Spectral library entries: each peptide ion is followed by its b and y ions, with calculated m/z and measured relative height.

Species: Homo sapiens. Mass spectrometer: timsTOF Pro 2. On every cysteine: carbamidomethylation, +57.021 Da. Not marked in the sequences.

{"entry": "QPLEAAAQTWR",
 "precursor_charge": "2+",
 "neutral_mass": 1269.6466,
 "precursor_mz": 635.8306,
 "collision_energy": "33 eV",
 "mz": [803.42, 661.34, 462.25, 932.46, 732.38, 468.25, 590.30, 539.28, 1045.54, 339.20],
 "y": [999, 946, 872, 478, 468, 425, 372, 330, 287, 266],
 "ion": ["y7", "y5", "y3", "y8", "y6", "b4", "y4", "b5", "y9", "b3"]}

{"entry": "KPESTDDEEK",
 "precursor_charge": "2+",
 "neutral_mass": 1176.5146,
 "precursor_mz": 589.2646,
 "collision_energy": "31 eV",
 "mz": [226.15, 773.33, 635.25, 902.37, 1049.43, 405.20, 520.22, 276.16, 1031.42, 952.37, 736.30, 658.30],
 "y": [999, 441, 404, 360, 330, 316, 309, 301, 279, 242, 191, 176],
 "ion": ["b2", "b7", "y5", "b8", "y9", "y3", "y4", "y2", "b9", "y8", "y6", "b6"]}

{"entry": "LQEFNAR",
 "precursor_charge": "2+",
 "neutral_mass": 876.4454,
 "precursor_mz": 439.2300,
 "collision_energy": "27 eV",
 "mz": [636.31, 360.20, 764.37, 507.27, 242.15],
 "y": [999, 666, 567, 542, 481],
 "ion": ["y5", "y3", "y6", "y4", "b2"]}

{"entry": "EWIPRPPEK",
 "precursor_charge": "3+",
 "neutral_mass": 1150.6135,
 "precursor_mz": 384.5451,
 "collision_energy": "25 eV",
 "mz": [362.21, 373.21, 723.41, 316.13, 470.26, 626.36],
 "y": [999, 974, 537, 412, 412, 125],
 "ion": ["y6++", "y3", "y6", "b2", "y4", "y5"]}

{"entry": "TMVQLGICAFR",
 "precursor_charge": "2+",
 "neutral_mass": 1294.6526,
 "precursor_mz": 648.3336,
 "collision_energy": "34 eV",
 "mz": [723.36, 836.44, 553.26, 666.34, 964.50, 322.19, 332.16, 233.10, 460.22, 1063.57, 573.31, 630.33, 393.22, 1194.61],
 "y": [999, 820, 574, 444, 347, 268, 235, 205, 190, 164, 119, 112, 104, 89],
 "ion": ["y6", "y7", "y4", "y5", "y8", "y2", "b3", "b2", "b4", "y9", "b5", "b6", "y3", "y10"]}

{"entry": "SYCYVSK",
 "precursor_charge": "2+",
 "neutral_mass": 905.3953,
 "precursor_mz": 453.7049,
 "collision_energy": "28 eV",
 "mz": [656.31, 333.21, 234.14, 251.10, 411.13, 496.28, 574.20, 819.37],
 "y": [999, 572, 468, 393, 173, 139, 133, 64],
 "ion": ["y5", "y3", "y2", "b2", "b3", "y4", "b4", "y6"]}

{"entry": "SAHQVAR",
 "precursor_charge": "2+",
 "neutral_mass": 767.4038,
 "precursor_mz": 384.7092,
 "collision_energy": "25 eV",
 "mz": [473.28, 345.22, 610.34, 296.14, 594.30, 523.26, 681.38, 424.19, 246.16],
 "y": [999, 319, 254, 162, 124, 70, 63, 58, 28],
 "ion": ["y4", "y3", "y5", "b3", "b6", "b5", "y6", "b4", "y2"]}

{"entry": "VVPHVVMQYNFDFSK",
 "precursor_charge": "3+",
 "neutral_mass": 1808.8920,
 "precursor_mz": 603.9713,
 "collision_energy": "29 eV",
 "mz": [631.39, 381.21, 757.35, 920.41, 832.40, 433.26, 1048.47, 445.75, 1278.58, 855.92, 532.32, 1167.60, 762.43, 806.38, 643.31, 496.24, 890.49],
 "y": [999, 683, 619, 619, 468, 455, 430, 392, 354, 341, 303, 291, 266, 266, 253, 152, 139],
 "ion": ["b6", "y3", "y6", "y7", "b14++", "b4", "y8", "b8++", "y10", "y14++", "b5", "b10", "b7", "y13++", "y5", "y4", "b8"]}

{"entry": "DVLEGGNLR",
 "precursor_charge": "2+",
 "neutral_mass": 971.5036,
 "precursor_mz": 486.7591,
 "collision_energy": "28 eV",
 "mz": [516.29, 645.33, 758.42, 328.19, 457.23, 459.27],
 "y": [999, 876, 640, 329, 229, 129],
 "ion": ["y5", "y6", "y7", "b3", "b4", "y4"]}

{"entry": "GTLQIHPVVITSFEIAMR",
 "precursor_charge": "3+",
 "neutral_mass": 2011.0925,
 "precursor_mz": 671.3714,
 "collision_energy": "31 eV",
 "mz": [490.28, 619.32, 306.16, 310.17, 529.82, 477.74, 853.42, 954.47, 377.20, 697.40, 473.28, 945.55, 806.95, 750.41, 927.52, 580.35, 427.22, 583.82, 766.39, 1067.56, 1246.72, 870.98, 383.70, 1159.68, 919.50, 513.30, 1058.64, 400.22, 650.36, 534.28, 846.48, 633.35],
 "y": [999, 500, 488, 465, 408, 385, 385, 362, 316, 304, 293, 293, 287, 281, 281, 264, 241, 224, 224, 218, 218, 201, 184, 178, 155, 149, 138, 126, 126, 63, 63, 57],
 "ion": ["y4", "y5", "y2", "y5++", "b10++", "y8++", "y7", "y8", "y3", "b13++", "b9++", "b9", "y14++", "y13++", "y16++", "b11++", "y7++", "y10++", "y6", "y9", "b12", "y15++", "y6++", "b11", "b17++", "b5", "b10", "b4", "b6", "y9++", "b8", "y11++"]}

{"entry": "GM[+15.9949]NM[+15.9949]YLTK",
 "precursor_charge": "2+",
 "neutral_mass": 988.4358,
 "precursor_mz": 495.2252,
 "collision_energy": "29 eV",
 "mz": [466.14, 248.16, 524.31, 319.11, 785.39, 361.24, 671.34, 629.21],
 "y": [999, 723, 710, 657, 592, 539, 302, 158],
 "ion": ["b4", "y2", "y4", "b3", "y6", "y3", "y5", "b5"]}

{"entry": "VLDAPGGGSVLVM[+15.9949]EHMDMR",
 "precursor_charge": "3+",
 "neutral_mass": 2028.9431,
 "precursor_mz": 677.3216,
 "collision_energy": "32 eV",
 "mz": [909.40, 818.33, 328.19, 816.37, 965.36, 754.37, 306.16, 767.84, 399.22],
 "y": [999, 830, 815, 630, 584, 538, 522, 507, 169],
 "ion": ["y17++", "y6", "b3", "y15++", "y7", "b9", "y2", "y14++", "b4"]}